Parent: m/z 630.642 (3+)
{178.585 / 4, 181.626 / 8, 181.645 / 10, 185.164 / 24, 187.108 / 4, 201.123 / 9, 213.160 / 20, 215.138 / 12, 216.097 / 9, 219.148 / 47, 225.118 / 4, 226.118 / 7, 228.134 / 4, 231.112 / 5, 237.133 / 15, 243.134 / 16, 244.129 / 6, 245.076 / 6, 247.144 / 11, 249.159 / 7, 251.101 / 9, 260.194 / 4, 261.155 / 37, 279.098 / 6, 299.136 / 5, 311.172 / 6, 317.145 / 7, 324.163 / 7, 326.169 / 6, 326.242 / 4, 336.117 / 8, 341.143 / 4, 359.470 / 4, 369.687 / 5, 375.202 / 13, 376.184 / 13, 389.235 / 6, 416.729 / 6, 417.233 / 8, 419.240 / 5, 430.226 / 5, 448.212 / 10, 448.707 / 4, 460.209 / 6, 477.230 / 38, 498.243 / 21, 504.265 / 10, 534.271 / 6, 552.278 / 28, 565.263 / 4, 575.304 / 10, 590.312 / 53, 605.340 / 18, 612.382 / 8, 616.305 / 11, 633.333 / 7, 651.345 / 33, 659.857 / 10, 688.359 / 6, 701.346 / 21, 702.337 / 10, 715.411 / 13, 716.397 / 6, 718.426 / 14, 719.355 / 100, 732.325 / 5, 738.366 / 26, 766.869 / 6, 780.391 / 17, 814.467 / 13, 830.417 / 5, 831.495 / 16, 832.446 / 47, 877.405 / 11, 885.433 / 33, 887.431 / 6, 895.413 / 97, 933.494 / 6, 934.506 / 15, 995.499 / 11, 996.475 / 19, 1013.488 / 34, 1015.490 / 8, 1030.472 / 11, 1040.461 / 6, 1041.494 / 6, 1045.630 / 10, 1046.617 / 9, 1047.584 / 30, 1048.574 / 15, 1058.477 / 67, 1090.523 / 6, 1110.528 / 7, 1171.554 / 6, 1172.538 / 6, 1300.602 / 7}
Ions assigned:
- 261.16: y2+
- 376.18: y3+
- 477.23: y4+
- 590.31: y5+
- 719.36: y6+
- 832.45: y7+
- 416.73: y7++
- 995.50: y8+
- 1110.53: y9+
- 237.13: b2+
- 324.16: b3+
- 552.28: b5+
- 651.35: b6+
- 780.39: b7+
- 895.41: b8+
- 448.21: b8++
- 1058.48: b9+
- 1171.55: b10+
- 1300.60: b11+
- 244.13: y2-NH3+
- 460.21: y4-NH3+
- 701.35: y6-H2O+
- 702.34: y6-NH3+
- 419.24: b4-H2O+
- 534.27: b5-H2O+
- 633.33: b6-H2O+
- 877.41: b8-H2O+
- 1040.46: b9-H2O+
- 201.12: int. SL
- 215.14: int. LT
- 243.13: int. IE
- 245.08: int. ED
- 251.10: int. DY-CO
- 279.10: int. DY
Match: VHSLDVEDYIELTDNK (99%)
Calculated monoisotopic mass: 1888.9054 Da
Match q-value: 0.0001
Protein match: Intermembrane lipid transfer protein VPS13 (VPS13, Q07878)
Protein positions: 949-964
Taxon: Saccharomyces cerevisiae
Residues whose order the peaks leave open: V1-H2, L4-D5, N15-K16

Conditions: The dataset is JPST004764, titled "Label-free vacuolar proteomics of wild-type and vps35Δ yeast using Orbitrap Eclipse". The sample was obtained from Saccharomyces cerevisiae. Sample conditions: strain: BY4741; material: isolated vacuoles; genotype: vps35 deletion; time: stationary phase. Proteins were subjected to digestion with trypsin. Fragment spectra were generated by HCD and measured on Orbitrap Eclipse.